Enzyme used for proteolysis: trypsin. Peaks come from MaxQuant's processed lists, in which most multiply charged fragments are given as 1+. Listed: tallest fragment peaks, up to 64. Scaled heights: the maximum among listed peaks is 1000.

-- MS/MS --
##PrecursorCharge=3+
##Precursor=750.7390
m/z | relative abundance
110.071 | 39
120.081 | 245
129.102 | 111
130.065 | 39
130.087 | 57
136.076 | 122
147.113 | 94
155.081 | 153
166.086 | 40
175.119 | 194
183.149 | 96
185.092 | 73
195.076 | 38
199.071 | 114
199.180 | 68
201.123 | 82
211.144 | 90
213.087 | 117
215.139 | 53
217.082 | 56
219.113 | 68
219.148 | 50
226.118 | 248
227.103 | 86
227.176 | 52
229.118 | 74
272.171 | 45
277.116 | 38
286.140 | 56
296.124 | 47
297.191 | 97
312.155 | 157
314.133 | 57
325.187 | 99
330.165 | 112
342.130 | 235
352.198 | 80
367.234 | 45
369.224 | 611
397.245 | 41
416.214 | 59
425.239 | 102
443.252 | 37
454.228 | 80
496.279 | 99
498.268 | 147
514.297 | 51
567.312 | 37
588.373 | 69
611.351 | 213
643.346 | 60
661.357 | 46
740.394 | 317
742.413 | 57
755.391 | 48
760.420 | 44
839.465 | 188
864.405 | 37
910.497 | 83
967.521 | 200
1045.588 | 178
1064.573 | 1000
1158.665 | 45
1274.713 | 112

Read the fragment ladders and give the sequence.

From precursor m/z 750.7390 and charge 3+, the neutral mass comes to 2249.195 Da.

With water plus a proton (19.018) as the starting point, the y ladder from the C-terminus reads:
y1 175.119: +156.101 = R
y2 272.171: +97.052 = P
y3 369.224: +97.053 = P
y4 498.268: +129.044 = E
y5 611.351: +113.083 = L/I
y6 740.394: +129.043 = E
y7 839.465: +99.071 = V
y8 910.497: +71.032 = A
y9 967.521: +57.024 = G
y10 1064.573: +97.052 = P
y12 1274.713: +210.140 = possibly L/I + P
Spacing between the final y ion and MH+: 975.49 = a gap that this step does not resolve

b series, read from the N-terminus, starting from a proton (1.007):
b2 217.082: +216.075 = possibly D + T, or E + S
b3 330.165: +113.083 = L/I
b4 443.252: +113.087 = L/I
b6 661.357: +218.105 = possibly A + F
b7 760.420: +99.063 = V

Given the precursor mass, the b ion at 760.420 and the y ion at 1274.713 break bonds that are 216.08 apart: possibly D + T, or E + S

These steps get as far as {216.075}LL{218.105}V{216.08}{210.140}PGAVELEPPR, leaving the gaps open. L = Leu or Ile.

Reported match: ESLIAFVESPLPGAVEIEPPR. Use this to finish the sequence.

- ES: calculated 216.075, observed 216.075
- AF: calculated 218.106, observed 218.105
- ES: calculated 216.075, observed 216.08
- PL: calculated 210.137, observed 210.140
Peptide mass: 2249.194 Da (calculated).

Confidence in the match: 0.99
Identified fragments: 175.119 [y1], 272.171 [y2], 369.224 [y3], 498.268 [y4], 611.351 [y5], 740.394 [y6], 839.465 [y7], 910.497 [y8], 967.521 [y9], 1064.573 [y10], 1274.713 [y12], 217.082 [b2], 330.165 [b3], 443.252 [b4], 661.357 [b6], 760.420 [b7], 352.198 [y3-17], 199.071 [b2-18], 312.155 [b3-18], 425.239 [b4-18], 496.279 [b5-18], 643.346 [b6-18], 742.413 [b7-18], 155.081 [int. PG], 183.149 [int. PL-28], 185.092 [int. SP], 199.180 [int. LI-28], 201.123 [int. SL], 211.144 [int. PL], 219.113 [int. AF], 226.118 [int. PGA], 227.103 [int. EP], 227.176 [int. LI], 229.118 [int. VE], 296.124 [int. ESP-18], 314.133 [int. ESP], 325.187 [int. PGAV], 454.228 [int. PGAVE], 567.312 [int. PGAVEI], 120.081 [F immonium]